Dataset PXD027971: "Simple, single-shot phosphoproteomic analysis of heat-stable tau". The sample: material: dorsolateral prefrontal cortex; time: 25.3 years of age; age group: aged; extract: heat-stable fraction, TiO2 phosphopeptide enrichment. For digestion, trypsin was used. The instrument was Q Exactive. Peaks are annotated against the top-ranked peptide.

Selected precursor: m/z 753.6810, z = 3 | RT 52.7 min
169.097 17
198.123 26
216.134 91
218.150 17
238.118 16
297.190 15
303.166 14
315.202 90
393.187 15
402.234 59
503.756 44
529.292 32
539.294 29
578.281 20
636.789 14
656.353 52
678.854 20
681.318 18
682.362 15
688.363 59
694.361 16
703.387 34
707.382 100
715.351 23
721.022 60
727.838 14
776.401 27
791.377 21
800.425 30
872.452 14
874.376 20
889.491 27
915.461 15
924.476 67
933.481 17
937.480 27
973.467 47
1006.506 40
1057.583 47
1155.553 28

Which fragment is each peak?
y7 = 707.38, b2 = 216.13, y3 = 315.20, precursor-H3PO4+++ = 721.02, y4 = 402.23, y18-H3PO4++ = 973.47, y11-H3PO4 = 1057.58, b9-H3PO4++ = 503.76, b9-H3PO4 = 1006.51, y11-H3PO4++ = 529.29, b7 = 800.43, y5 = 539.29, y11 = 1155.55, y9-H3PO4 = 889.49, b8 = 937.48, y8-H3PO4 = 776.40, b2-H2O = 198.12, y8 = 874.38, y11++ = 578.28, y13-H3PO4++ = 681.32, internal PA = 169.10, y2 = 218.15, y3-H2O = 297.19, internal PAHS = 393.19, b13-H3PO4++ = 727.84, b11++ = 636.79, b3 = 303.17

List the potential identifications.
SKSQQQLHS(+79.97)PALS(+79.97)PAHSPAK 0.99

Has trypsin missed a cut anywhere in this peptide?
The count is 1, after K2.

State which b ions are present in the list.
b2, b3, b7, b8 and b11.

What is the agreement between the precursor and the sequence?
Using the theoretical m/z of 753.6821, one obtains an error of -1.5 ppm.